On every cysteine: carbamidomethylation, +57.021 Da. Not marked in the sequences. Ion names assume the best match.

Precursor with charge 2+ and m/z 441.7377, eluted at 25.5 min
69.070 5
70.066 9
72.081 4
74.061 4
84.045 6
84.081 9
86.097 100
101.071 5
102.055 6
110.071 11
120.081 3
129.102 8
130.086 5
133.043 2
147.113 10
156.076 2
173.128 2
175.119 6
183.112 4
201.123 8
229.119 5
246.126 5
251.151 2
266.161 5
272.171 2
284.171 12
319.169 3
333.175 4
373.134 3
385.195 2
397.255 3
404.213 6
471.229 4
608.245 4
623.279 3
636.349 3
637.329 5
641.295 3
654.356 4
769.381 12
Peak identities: 84.05 = E-H2O immonium, 84.08 = K-NH3 immonium, 86.10 = L/I immonium, 101.07 = Q immonium, 102.06 = E immonium, 110.07 = H immonium, 129.10 = y(1)-H2O, 130.09 = y(1)-NH3, 147.11 = y(1), 201.12 = a(2), 229.12 = b(2), 251.15 = int IH, 266.16 = y(2)-H2O, 284.17 = y(2), 319.17 = y(5)-NH3++, 373.13 = int DQE, 385.20 = y(6)++, 397.26 = y(3), 636.35 = y(5)-H2O, 637.33 = y(5)-NH3, 654.36 = y(5), 769.38 = y(6)
Top hit: IDQEIHK
Match confidence: 99%
PTMs: none
Error: +0.2 ppm
Explained intensity: 76%
Bond coverage: 5 of 6
Protein: Contactin-associated protein-like 2 (Cntnap2, Q9CPW0)
Protein positions: 1164-1170
Taxon: Mus musculus

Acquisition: Sampled organism(s): Mus musculus. Cleaved with trypsin. Run on Q Exactive Plus, fragmented with HCD.